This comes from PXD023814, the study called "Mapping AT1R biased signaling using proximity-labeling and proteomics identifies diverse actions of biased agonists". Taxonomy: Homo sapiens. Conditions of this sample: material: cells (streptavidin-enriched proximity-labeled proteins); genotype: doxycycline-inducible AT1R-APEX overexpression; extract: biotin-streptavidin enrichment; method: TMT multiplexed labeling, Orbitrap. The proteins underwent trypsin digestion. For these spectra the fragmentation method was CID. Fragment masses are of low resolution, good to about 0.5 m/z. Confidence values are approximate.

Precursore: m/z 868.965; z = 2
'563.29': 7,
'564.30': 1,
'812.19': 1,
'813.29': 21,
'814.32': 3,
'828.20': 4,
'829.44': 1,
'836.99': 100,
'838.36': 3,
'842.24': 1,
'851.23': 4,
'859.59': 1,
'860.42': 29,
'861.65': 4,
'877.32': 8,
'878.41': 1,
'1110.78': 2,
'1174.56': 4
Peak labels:
* 563.29 = y5
* 877.32 = b6
* 1174.56 = b9
* 860.42 = y8 or b6-NH3
* 564.30 = y5 iso1
* 878.41 = b6 iso1
Best candidate: [TMT6plex]-M[Oxidation]ISNADPSIPPPPR (0.60)
Observed mass: 1735.915 Da